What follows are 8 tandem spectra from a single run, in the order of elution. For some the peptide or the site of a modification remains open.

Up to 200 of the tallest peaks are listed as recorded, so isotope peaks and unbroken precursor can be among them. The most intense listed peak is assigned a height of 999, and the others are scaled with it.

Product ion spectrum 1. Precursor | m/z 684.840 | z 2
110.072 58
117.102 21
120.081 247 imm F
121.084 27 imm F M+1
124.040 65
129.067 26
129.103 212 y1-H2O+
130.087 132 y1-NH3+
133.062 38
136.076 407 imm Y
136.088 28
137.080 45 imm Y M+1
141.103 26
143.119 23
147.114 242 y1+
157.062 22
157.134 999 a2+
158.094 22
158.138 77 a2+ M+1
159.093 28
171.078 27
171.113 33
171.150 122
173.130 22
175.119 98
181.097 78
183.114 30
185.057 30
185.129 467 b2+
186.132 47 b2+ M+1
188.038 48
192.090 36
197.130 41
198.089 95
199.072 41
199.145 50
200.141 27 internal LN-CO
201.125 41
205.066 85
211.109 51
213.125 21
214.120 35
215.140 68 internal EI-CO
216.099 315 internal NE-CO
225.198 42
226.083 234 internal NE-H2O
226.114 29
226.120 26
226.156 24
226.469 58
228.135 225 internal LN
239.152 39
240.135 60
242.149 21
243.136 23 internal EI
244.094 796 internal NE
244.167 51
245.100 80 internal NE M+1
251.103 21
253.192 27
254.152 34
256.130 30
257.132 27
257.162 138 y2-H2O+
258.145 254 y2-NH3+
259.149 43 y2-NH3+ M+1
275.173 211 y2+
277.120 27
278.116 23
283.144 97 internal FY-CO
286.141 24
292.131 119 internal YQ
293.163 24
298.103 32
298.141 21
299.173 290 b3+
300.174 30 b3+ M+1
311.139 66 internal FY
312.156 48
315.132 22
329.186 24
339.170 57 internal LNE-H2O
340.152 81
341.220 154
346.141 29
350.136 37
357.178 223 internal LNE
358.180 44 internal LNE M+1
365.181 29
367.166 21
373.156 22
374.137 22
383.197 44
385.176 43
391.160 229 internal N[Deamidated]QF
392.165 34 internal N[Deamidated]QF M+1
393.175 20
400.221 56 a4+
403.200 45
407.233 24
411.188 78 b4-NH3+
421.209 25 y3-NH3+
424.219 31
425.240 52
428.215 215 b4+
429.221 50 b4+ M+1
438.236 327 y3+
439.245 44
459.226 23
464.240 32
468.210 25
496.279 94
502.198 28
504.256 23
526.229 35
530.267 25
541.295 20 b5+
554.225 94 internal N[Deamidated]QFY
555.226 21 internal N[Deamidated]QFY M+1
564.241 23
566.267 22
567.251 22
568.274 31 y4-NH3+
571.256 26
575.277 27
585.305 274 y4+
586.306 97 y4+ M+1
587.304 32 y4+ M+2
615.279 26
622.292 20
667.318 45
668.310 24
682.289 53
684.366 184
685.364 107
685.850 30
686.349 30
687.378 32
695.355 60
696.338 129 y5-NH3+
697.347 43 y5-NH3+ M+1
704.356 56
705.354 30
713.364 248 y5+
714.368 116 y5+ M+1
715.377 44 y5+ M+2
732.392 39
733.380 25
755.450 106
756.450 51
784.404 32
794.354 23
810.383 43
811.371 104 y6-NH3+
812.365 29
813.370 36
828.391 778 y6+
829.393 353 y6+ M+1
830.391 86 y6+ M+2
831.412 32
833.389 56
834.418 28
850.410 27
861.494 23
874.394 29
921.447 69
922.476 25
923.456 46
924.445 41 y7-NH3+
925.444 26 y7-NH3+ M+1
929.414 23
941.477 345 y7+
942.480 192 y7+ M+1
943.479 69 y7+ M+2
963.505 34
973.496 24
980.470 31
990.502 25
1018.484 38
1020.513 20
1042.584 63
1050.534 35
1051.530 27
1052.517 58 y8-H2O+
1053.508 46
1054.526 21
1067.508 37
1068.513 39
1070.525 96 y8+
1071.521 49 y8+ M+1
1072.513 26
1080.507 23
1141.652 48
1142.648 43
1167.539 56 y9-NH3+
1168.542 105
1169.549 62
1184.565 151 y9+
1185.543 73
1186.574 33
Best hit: ALNEIN[Deamidated]QFYQK, 99%
Mods: deamidation on N6 | Bond coverage: 9 of 10 | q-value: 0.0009 | Precursor neutral mass: 1367.665 Da

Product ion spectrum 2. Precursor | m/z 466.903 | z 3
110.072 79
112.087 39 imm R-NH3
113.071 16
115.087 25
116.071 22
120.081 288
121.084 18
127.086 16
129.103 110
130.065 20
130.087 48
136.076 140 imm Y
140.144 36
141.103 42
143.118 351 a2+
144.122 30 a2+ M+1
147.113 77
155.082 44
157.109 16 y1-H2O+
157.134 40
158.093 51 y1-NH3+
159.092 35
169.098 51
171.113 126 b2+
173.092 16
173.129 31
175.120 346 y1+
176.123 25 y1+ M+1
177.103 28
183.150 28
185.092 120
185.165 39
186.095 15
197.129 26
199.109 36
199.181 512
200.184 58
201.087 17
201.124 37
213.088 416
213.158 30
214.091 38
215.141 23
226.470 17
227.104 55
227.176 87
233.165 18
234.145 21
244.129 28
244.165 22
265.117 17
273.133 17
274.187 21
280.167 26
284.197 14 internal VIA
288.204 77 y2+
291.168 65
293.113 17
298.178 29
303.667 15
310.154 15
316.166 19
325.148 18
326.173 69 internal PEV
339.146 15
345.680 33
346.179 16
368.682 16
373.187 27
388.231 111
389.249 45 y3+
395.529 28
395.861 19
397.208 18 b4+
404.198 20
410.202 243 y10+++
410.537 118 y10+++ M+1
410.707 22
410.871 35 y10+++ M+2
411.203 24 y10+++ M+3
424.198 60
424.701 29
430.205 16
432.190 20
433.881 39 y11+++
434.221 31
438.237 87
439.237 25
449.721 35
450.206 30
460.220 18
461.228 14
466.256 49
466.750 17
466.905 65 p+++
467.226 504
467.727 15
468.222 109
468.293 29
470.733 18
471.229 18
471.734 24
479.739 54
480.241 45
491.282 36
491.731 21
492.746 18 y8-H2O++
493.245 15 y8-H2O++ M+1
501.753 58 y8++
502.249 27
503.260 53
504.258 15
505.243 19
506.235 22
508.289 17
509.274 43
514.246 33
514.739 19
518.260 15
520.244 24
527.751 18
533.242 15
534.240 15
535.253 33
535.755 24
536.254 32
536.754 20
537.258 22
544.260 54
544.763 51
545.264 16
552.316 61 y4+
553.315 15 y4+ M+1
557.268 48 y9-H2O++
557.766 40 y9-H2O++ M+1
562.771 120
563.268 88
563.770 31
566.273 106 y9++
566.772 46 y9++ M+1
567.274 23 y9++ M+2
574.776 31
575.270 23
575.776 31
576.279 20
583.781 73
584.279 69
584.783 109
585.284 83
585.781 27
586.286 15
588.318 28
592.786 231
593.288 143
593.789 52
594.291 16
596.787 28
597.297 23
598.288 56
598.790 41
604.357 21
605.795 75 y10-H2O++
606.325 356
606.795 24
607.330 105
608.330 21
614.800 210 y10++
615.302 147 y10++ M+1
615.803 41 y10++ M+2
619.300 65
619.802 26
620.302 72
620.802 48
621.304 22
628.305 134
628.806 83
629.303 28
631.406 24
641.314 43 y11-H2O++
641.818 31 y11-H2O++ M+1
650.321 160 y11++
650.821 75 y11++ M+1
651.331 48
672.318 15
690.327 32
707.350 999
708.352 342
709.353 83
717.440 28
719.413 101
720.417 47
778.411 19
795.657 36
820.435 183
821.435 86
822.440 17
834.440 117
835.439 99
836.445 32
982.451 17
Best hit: VAPEVIAEYTIR plus a calcium ion in place of two protons (+37.947 Da), site not determined, 90%
Precursor neutral mass: 1397.687 Da

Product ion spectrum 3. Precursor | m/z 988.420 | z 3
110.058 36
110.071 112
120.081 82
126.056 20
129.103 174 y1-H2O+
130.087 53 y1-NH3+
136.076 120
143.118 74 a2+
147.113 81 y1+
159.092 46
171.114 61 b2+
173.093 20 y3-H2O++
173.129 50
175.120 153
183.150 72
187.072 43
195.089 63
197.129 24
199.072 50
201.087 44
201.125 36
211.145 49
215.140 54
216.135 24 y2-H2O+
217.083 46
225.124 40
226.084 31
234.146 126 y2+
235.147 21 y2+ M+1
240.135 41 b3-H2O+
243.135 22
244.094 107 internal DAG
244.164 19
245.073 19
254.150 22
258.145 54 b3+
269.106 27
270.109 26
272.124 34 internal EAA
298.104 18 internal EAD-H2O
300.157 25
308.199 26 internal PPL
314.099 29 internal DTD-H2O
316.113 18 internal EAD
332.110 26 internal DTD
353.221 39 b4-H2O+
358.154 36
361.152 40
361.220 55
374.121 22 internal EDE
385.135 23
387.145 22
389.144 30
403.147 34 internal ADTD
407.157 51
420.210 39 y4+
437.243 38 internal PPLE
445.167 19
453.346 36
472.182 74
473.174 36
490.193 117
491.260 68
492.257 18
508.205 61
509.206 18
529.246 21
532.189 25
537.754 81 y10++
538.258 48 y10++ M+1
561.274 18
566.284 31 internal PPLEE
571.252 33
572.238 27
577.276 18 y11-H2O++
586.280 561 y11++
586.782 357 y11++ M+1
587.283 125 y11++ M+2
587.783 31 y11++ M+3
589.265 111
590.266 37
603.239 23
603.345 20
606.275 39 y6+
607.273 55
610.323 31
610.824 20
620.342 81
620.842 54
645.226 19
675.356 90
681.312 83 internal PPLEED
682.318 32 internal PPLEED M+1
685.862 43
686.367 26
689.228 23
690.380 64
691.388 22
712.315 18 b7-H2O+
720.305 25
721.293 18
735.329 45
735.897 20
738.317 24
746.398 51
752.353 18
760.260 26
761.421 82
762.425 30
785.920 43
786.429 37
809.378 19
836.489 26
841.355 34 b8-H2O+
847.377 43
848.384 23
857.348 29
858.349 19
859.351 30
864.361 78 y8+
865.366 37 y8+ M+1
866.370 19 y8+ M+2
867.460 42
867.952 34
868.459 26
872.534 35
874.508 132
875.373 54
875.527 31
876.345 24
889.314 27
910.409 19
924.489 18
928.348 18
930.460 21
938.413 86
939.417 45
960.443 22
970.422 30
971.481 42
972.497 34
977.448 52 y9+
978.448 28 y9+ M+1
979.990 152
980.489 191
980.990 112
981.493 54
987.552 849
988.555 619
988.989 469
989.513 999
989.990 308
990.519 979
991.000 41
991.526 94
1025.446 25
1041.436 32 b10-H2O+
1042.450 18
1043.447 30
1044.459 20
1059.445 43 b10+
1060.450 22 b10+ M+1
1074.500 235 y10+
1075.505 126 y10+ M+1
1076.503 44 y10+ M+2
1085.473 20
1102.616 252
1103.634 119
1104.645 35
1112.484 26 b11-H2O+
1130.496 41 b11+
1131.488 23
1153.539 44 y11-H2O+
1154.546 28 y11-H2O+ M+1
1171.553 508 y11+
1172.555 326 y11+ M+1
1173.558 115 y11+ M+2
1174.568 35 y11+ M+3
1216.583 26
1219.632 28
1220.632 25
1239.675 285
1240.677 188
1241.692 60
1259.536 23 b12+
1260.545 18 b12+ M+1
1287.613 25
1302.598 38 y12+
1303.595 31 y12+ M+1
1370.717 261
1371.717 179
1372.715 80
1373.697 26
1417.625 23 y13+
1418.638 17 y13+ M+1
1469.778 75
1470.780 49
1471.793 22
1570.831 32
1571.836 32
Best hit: GLSIDEDEEAAEADTDMPPLEEDAGESK, 99%
Mods: none | Bond coverage: 15 of 27 | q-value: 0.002 | Precursor neutral mass: 2962.238 Da | Termini: one end was not made by the enzyme

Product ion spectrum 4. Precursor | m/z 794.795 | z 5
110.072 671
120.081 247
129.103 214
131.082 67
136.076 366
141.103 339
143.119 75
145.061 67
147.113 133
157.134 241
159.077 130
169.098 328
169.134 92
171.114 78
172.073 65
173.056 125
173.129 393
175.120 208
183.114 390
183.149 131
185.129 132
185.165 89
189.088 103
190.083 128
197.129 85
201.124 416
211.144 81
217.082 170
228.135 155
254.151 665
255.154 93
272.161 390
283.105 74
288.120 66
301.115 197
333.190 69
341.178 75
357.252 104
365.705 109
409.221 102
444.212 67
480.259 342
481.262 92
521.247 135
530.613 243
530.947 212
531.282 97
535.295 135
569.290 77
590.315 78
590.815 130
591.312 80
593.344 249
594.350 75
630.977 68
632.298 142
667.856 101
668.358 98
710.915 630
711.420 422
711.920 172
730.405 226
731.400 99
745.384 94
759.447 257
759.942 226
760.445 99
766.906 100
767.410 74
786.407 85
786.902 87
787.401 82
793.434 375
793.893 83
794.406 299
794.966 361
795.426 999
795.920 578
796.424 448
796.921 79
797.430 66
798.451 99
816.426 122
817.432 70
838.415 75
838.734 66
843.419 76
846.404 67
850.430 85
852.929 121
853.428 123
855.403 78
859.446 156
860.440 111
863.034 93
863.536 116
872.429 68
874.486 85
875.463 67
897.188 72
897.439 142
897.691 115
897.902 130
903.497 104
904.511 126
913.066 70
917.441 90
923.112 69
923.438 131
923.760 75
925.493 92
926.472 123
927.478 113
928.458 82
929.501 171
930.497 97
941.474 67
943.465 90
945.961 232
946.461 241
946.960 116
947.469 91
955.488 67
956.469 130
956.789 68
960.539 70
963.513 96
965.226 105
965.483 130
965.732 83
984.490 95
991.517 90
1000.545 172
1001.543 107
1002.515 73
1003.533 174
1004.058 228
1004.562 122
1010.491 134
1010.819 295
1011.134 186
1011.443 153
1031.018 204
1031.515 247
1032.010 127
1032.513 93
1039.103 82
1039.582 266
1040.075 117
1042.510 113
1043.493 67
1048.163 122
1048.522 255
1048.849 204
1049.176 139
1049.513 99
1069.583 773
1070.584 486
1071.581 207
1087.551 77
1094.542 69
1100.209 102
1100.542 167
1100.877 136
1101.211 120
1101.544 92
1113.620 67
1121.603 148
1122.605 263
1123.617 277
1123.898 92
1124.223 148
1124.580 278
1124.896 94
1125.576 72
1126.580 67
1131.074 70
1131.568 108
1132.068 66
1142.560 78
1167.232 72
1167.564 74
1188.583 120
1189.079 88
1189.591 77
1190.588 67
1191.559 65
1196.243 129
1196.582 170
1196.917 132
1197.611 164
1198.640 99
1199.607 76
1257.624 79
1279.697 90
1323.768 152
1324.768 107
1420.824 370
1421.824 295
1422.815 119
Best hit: unidentified
Precursor neutral mass: 3968.939 Da

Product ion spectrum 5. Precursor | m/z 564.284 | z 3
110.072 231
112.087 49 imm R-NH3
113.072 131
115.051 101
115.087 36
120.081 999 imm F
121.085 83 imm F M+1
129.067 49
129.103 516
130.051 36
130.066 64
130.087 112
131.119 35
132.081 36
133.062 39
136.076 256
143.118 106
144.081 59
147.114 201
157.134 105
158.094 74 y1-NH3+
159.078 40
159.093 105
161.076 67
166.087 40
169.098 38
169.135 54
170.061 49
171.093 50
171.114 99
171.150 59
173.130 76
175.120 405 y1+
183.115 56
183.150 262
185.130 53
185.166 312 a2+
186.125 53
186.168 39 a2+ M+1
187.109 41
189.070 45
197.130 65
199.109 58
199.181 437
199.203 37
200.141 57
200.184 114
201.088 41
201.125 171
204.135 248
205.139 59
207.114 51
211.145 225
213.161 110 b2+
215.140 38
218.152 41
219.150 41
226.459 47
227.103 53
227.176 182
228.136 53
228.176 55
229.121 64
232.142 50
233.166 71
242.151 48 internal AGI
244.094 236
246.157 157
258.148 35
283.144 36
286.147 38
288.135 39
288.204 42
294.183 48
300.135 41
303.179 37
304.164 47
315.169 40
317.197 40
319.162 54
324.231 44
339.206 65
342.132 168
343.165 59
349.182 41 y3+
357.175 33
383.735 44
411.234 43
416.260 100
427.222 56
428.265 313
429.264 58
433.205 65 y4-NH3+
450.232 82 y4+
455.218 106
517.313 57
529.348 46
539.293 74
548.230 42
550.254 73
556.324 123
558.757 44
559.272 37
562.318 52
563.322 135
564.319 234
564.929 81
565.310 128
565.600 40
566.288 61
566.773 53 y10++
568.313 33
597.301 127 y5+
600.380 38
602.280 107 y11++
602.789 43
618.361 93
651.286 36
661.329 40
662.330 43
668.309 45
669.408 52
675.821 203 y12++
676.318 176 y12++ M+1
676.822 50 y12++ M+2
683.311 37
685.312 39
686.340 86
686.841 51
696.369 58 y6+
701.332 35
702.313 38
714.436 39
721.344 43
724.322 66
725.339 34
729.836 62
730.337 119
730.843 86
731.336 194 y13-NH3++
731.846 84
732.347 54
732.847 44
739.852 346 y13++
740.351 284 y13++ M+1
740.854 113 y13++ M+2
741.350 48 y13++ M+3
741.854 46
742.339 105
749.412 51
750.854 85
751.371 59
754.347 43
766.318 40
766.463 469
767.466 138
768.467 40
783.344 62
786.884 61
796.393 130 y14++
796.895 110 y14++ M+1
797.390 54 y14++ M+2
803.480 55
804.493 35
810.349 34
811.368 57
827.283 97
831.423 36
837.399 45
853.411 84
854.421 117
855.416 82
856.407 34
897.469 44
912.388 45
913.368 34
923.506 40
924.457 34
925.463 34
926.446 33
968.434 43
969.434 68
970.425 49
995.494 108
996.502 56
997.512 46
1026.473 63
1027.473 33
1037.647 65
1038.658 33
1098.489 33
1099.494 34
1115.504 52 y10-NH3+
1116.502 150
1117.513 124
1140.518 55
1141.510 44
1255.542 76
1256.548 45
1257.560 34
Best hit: VLQFAGIEDVFTSSR + a sodium ion in place of a proton (+21.982 Da) (site open), 90%
Precursor neutral mass: 1689.830 Da

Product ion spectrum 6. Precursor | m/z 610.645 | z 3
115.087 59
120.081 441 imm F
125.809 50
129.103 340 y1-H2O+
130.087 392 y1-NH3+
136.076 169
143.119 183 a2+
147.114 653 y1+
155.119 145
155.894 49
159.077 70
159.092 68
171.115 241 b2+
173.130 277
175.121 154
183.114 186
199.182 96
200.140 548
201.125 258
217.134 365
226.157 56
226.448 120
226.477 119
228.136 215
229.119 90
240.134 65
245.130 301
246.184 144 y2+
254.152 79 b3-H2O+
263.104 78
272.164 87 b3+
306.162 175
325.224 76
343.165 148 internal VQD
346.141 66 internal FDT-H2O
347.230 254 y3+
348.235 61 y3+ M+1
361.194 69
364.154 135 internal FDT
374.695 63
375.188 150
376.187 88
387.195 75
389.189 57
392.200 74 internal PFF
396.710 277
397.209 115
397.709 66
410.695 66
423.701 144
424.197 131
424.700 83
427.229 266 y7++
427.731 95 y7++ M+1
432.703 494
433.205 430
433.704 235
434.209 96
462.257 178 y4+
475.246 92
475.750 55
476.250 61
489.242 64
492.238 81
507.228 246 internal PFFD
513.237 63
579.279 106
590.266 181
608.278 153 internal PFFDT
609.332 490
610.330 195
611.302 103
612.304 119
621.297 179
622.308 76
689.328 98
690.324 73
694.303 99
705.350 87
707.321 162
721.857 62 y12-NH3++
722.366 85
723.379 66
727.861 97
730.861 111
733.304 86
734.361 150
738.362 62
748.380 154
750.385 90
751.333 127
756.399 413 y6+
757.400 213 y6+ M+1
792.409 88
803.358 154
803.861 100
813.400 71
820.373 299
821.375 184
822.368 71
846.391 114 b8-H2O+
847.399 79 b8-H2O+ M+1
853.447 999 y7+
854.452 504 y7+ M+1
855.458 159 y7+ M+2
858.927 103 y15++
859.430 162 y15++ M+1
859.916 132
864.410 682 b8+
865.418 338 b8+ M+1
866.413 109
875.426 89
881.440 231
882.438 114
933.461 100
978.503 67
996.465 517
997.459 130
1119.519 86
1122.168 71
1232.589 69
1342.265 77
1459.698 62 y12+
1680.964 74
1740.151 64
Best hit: LGTVEVQDLPFFDTVK and a sodium ion in place of a proton (+21.982 Da), position not fixed by the fragments, 45%; alternatively IGTVEVQDLPFFDTVK + a sodium ion in place of a proton (+21.982 Da) (site open), 45%
The I/L forms fit the peaks equally well.
Precursor neutral mass: 1828.913 Da

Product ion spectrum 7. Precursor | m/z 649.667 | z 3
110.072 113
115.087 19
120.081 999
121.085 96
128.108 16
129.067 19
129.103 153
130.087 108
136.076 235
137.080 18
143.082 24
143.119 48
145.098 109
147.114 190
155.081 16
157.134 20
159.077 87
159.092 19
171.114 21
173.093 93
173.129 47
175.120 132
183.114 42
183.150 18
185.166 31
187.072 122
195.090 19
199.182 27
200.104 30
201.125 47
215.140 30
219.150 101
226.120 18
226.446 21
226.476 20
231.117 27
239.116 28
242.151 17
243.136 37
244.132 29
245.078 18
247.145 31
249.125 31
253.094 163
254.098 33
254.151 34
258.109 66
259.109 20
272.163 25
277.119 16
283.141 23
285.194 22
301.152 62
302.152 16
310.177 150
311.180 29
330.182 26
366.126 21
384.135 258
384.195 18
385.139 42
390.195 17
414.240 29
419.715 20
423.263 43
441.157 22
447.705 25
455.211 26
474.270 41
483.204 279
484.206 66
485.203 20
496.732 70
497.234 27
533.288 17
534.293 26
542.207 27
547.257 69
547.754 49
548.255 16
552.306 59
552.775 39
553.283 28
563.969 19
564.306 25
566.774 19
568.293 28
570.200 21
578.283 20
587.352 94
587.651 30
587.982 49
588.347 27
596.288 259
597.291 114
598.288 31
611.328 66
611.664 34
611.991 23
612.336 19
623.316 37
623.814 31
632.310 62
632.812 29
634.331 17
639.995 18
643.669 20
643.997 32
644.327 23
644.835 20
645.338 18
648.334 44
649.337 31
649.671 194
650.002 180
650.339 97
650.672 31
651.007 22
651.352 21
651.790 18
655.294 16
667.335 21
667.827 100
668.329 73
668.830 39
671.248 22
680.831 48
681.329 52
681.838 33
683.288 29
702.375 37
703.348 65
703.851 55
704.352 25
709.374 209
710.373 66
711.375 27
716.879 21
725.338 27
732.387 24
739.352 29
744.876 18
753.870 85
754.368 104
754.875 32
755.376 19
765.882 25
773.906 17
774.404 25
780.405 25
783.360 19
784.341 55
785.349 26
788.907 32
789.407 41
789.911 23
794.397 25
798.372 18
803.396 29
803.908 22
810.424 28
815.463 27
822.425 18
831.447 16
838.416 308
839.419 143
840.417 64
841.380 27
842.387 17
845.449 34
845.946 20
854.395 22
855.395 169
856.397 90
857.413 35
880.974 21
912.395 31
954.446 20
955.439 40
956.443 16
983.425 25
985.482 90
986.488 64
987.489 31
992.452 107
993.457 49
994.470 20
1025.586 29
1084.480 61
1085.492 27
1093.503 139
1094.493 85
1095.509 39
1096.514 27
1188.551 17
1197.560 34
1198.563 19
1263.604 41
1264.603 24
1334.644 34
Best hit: no reliable match
Precursor neutral mass: 1945.979 Da

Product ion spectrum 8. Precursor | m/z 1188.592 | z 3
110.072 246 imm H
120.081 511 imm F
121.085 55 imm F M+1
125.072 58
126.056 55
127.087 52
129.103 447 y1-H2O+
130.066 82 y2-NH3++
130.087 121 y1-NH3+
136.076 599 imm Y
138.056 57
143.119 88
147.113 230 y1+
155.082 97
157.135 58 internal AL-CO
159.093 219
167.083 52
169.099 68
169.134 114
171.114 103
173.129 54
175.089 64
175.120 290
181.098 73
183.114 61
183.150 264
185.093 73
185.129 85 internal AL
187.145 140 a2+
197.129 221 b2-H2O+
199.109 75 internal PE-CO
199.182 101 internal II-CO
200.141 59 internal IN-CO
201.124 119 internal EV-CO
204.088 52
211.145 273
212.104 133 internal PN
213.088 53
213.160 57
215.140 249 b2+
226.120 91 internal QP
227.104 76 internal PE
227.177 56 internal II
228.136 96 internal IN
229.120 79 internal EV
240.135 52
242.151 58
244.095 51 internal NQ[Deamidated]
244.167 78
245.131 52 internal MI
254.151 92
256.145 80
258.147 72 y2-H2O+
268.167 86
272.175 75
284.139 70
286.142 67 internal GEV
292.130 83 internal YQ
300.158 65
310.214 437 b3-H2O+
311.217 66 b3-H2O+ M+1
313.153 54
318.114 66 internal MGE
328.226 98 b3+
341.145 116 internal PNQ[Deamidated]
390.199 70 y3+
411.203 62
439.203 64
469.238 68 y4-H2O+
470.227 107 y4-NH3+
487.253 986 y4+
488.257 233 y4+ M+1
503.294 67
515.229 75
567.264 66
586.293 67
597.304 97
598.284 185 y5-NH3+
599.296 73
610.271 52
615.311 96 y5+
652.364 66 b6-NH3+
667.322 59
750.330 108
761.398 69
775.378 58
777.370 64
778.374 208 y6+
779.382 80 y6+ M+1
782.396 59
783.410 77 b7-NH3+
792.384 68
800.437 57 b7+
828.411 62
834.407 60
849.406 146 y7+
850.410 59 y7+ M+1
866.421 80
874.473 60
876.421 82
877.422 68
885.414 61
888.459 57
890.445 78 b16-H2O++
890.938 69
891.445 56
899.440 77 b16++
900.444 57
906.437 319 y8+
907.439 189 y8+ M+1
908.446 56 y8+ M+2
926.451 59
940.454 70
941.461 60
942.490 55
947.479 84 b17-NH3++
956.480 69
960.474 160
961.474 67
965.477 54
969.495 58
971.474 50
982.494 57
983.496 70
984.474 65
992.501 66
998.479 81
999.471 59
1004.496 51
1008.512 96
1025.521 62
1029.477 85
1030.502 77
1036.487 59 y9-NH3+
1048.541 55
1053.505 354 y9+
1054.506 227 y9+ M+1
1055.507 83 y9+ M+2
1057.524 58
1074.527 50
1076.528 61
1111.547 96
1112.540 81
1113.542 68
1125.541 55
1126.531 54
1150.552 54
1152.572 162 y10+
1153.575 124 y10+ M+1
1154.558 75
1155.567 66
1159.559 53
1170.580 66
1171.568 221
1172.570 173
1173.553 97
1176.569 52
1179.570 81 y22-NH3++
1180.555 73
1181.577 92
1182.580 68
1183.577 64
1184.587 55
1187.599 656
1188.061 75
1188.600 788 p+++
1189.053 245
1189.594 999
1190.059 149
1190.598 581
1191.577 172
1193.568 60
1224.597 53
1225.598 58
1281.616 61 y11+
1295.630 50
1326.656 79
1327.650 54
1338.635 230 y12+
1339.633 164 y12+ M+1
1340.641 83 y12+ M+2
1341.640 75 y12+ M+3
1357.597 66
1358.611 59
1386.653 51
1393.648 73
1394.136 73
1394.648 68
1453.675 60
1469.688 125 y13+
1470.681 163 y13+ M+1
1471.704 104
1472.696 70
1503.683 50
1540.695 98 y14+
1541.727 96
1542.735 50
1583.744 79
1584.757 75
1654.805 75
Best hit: LTIINNMIEFHPESSALLAMGEVFGAYQPNQ[Deamidated]K, 45%; alternatively LTIINNMIEFHPESSALLAMGEVFGAYQPN[Deamidated]QK, 45%
The fragments leave the site open.
Precursor neutral mass: 3562.754 Da

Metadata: Digestion: trypsin. Fragmented using HCD.